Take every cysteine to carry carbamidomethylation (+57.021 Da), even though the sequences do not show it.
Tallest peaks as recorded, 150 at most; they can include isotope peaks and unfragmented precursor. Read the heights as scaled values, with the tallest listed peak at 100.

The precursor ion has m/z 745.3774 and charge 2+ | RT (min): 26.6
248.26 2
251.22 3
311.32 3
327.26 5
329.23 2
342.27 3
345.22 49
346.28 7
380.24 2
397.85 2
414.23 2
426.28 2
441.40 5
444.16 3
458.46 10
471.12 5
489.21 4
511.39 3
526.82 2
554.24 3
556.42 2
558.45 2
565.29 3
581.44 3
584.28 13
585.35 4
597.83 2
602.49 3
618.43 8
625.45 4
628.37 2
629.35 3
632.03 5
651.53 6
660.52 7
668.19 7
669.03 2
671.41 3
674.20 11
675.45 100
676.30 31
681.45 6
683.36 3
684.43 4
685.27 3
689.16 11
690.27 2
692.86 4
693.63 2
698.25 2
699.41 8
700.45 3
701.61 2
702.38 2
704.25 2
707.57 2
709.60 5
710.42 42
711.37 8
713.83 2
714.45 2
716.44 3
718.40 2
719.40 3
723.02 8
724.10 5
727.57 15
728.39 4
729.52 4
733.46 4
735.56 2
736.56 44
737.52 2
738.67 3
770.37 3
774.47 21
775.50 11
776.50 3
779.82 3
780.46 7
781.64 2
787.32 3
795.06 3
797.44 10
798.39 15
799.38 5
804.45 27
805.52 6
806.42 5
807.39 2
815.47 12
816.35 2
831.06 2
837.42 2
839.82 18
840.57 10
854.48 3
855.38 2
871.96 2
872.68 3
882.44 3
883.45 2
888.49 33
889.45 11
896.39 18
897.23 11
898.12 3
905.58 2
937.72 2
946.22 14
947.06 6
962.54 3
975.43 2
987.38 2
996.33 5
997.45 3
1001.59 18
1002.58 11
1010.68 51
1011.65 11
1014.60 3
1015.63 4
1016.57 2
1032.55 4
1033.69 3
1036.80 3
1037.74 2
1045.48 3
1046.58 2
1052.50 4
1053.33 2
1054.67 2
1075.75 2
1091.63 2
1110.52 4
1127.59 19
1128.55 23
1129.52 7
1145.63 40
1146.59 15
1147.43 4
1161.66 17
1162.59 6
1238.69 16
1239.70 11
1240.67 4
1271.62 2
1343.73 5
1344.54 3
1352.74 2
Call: LGGTCLNVGCIPTK
Probability correct: 99%
Modified residues: only the fixed ones
Chemical formula: C62H108N18O20S2
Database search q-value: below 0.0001
Neutral mass: 1488.740 Da
Stretches of unproven order: G2-T4
Ion assignments:
* 248.26 = y2
* 311.32 = b4-H2O
* 327.26 = y3-H2O
* 329.23 = b4
* 345.22 = y3
* 458.46 = y4
* 489.21 = b5
* 584.28 = b6-H2O
* 585.35 = b6-H2O 13C
* 618.43 = y5
* 675.45 = y6
* 676.30 = y6 13C
* 689.16 = y13(2+)
* 699.41 = b7-NH3
* 700.45 = b7-NH3 13C
* 716.44 = b7
* 736.56 = parent-H2O(2+)
* 774.47 = y7
* 775.50 = y7 13C
* 797.44 = b8-H2O
* 798.39 = b8-NH3
* 799.38 = b8-NH3 13C
* 815.47 = b8
* 816.35 = b8 13C
* 854.48 = b9-H2O
* 888.49 = y8
* 889.45 = y8 13C
* 1001.59 = y9
* 1002.58 = y9 13C
* 1032.55 = b10
* 1033.69 = b10 13C
* 1127.59 = b11-H2O
* 1128.55 = b11-NH3
* 1129.52 = b11-NH3 13C
* 1145.63 = b11
* 1146.59 = b11 13C
* 1161.66 = y10
* 1162.59 = y10 13C
* 1343.73 = b13
* 1344.54 = b13 13C

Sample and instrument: organism=Eubacterium limosum. The study asks which enzymes let the human gut acetogen Eubacterium limosum demethylate proline betaine to N-methyl proline. Cells grown on defined medium with proline betaine were profiled by proteomics, and the proteomes were compared with lactate-grown cells to find the proline betaine:tetrahydrofolate methyltransferase system. Recorded for this sample: strain: ATCC 8486; material: cells; medium: defined medium with 50 mM proline betaine; treatment: growth substrate proline betaine. Proteins were digested with trypsin. Tandem mass spectra were obtained on Orbitrap Fusion. Fragment tolerance: 0.5 m/z.